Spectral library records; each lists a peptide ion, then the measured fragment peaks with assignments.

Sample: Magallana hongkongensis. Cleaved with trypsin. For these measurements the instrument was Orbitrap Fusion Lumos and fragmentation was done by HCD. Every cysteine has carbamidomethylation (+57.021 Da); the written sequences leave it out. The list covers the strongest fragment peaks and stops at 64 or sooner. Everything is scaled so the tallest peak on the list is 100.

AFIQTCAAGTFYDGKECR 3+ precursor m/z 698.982
167.118,25|169.097,26|178.230,100|185.092,16|187.108,28|
191.117,57 (a2)|193.097,21|195.112,59|210.025,63|212.102,16 (internal AGT-H2O)|
212.139,21|219.113,59 (b2)|226.118,17|228.133,26|230.113,18 (internal AGT)|
240.097,18|240.134,15|242.113,16|242.149,29|251.068,26|
258.107,17|282.168,23|298.139,17|301.187,21|309.192,41|
330.695,22|335.150,15 (y2)|379.221,47|406.244,38|410.167,16|
466.276,20|503.297,43|504.299,79|563.330,26|649.308,22 (y5)|
650.319,17|652.292,17 (y11^2)|660.379,46|680.307,15|687.808,26 (y12^2)|
709.066,16|738.677,15|757.434,86|764.333,22 (y6)|767.828,32 (y13^2)|
809.358,20 (y14-H2O^2)|809.784,18|818.344,41 (y14^2)|818.848,69 (y14^2+i)|828.473,15|
829.469,20|864.867,17|870.502,89|873.372,35 (y15-H2O^2)|882.379,23 (y15^2)|
882.880,41 (y15^2+i)|927.397,34 (y7)|1074.476,36 (y8)|1097.179,16|1175.508,25 (y9)|
1232.529,40 (y10)|1233.533,41 (y10+i)|1303.574,27 (y11)|1917.164,15
Confidence in the match: confident

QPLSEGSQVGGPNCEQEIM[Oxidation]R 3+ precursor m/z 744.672
168.066,12|175.119,34 (y1)|178.221,26|178.230,100|194.590,14|
195.113,17|199.071,18|204.086,11|210.025,20|212.103,38 (internal PN)|
258.156,13 (y2-CH4SO)|263.137,12|264.330,12|274.103,13 (internal SEG)|283.283,14|
294.182,18|322.154,34 (y2)|324.285,12|339.203,19 (b3)|387.188,15 (internal LSEG)|
402.167,12|435.237,32 (y3)|438.111,13|471.260,12|520.239,32|
538.249,14 (b5-NH3)|564.281,45 (y4)|564.757,19 (y9-CH4SO^2)|565.269,13|588.751,18|
595.273,18 (b6-NH3)|596.758,90 (y9^2)|612.297,14 (b6)|625.269,21 (y10^2)|628.342,24 (y5-CH4SO)|
648.780,13|653.781,22 (y11^2)|681.317,35 (b7-H2O)|692.341,51 (y5)|697.314,16|
699.334,30 (b7)|779.838,14|809.378,63 (b8-H2O)|821.382,61 (y6)|827.388,58 (b8)|
834.577,13|866.439,15|908.447,24 (b9-H2O)|917.421,25|926.453,29 (b9)|
965.468,16 (b10-H2O)|966.471,19 (b10-H2O+i)|981.412,58 (y7)|1022.487,31 (b11-H2O)|1040.503,23 (b11)|
1095.453,31 (y8)|1128.508,36 (y9-CH4SO)|1185.537,20 (y10-CH4SO)|1192.507,31 (y9)|1242.551,36 (y11-CH4SO)|
1249.522,31 (y10)|1290.538,15|1306.548,58 (y11)|1449.467,17
Confidence in the match: confident

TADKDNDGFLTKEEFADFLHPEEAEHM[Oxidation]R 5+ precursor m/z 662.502
173.092,29 (b2)|177.112,16|178.227,40|205.107,17|210.025,69|
230.149,18|236.004,15|459.214,19 (y3)|471.219,17 (y11^3)|475.720,34 (y8-CH4SO^2)|
507.719,100 (y8^2)|544.248,16 (y9-CH4SO^2)|576.248,41 (y9^2)|628.486,23|633.294,19|
646.499,14|649.701,16 (prec-CH4SO^5)|649.903,32 (prec-CH4SO^5+i)|650.104,45 (prec-CH4SO^5+2i)|650.302,43 (prec-CH4SO^5+3i)|
658.900,20 (prec-H2O^5)|659.100,27 (prec-NH3^5)|659.299,49 (y5)|659.500,25|706.325,25 (y11^2)|
710.990,26 (y17^3)|731.839,18 (y12-CH4SO^2)|744.672,24 (y18^3)|745.006,39 (y18^3+i)|747.834,40|
756.597,15|756.848,17|760.309,20 (b7)|763.837,22 (y12^2)|764.339,35 (y12^2+i)|
768.855,15|769.105,18|769.358,23|782.366,37 (y19^3)|782.858,20 (b14^2)|
784.854,32|785.104,29|785.354,45|786.864,20|799.355,38 (y13^2)|
802.614,18|802.865,20|803.115,20|804.375,44|804.878,53|
817.332,39 (b8)|853.909,38|854.409,78|872.890,25 (y14^2)|873.394,29 (y14^2+i)|
927.443,36|927.945,67|937.412,22 (y15^2)|949.427,37 (b17^2)|950.430,62 (y8-CH4SO)|
964.399,26 (b9)|1001.935,28 (y16^2)|1014.431,65 (y8)|1077.483,15 (b10)
Confidence in the match: confident

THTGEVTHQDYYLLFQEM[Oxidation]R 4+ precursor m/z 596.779
165.102,5|175.119,6 (y1)|178.053,4|178.226,13|183.149,3|
187.144,3|195.087,3|199.180,5 (internal LL-CO)|201.123,4 (internal VT)|210.025,22|
215.139,3|227.175,3 (internal LL)|233.164,6|239.114,23 (b2)|258.156,5 (y2-CH4SO)|
276.134,5 (internal FQ)|281.126,4 (y4-H2O^2)|322.154,5 (y2)|340.161,5 (b3)|346.147,4|
357.068,4|363.666,14 (y5^2)|387.198,13 (y3-CH4SO)|451.196,20 (y3)|487.228,3 (b9-H2O^2)|
496.235,4 (b9^2)|498.231,6|515.257,34 (y4-CH4SO)|544.741,8 (b10-H2O^2)|553.747,35 (b10^2)|
562.230,7 (y4-NH3)|569.621,3|579.255,50 (y4)|612.275,7|621.281,27|
625.293,4 (b6)|626.273,21 (b11-H2O^2)|635.278,86 (b11^2)|662.262,3|662.326,54 (y5-CH4SO)|
691.289,4|693.806,8|702.812,38|707.805,15 (b12-H2O^2)|708.307,17 (y5-H2O)|
716.810,100 (b12^2)|726.324,63 (y5)|759.354,6|759.856,9|764.344,7 (b13-H2O^2)|
773.352,37 (b13^2)|775.410,20 (y6-CH4SO)|822.377,3 (y6-NH3)|829.894,6 (b14^2)|839.407,20 (y6)|
858.356,6|863.406,3 (b8)|868.382,3|1031.443,5|1106.484,4 (b10)|
1194.505,7|1269.547,8 (b11)|1308.599,3|1432.606,6 (b12)
Confidence in the match: confident

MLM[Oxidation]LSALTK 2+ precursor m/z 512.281
104.053,16 (Imm-M)|115.086,1|120.048,2|120.081,2|129.102,5 (y1-H2O)|
130.086,3 (y1-NH3)|136.076,2|147.113,8 (y1)|169.133,5|172.115,18|
178.231,4|180.102,6|197.129,3|217.137,100 (a2)|230.150,3 (y2-H2O)|
233.132,13 (internal LM[Oxidation]-CO)|244.100,2|245.132,22 (b2)|248.160,17 (y2)|254.150,2 (internal LSA-H2O)|
261.127,13 (internal LM[Oxidation])|272.160,3 (internal LSA)|300.138,1|328.169,4 (b3-CH4SO)|337.187,2|
348.159,1 (internal M[Oxidation]LS)|355.198,4|358.221,12 (y7-CH4SO^2)|361.245,7 (y3)|373.208,3 (internal SALT)|
381.708,2 (y7-NH3^2)|390.220,5 (y7^2)|392.167,14 (b3)|401.185,3|414.763,9 (y8-CH4SO^2)|
419.196,4 (internal M[Oxidation]LSA)|432.282,8 (y4)|443.757,3|446.763,16 (y8^2)|468.282,4|
471.275,2|480.284,17 (prec-CH4SO^2)|488.283,1|501.304,1 (y5-H2O)|504.282,2|
514.270,1|519.314,29 (y5)|532.227,1|532.280,5|614.387,2 (y6-H2O)|
615.318,2|632.398,54 (y6)|675.370,3|688.412,3|697.422,2|
698.414,1|715.435,40 (y7-CH4SO)|761.422,3 (y7-H2O)|763.438,10|779.433,68 (y7)|
828.518,10 (y8-CH4SO)|876.520,1|886.506,3|892.516,18 (y8)
Confidence in the match: confident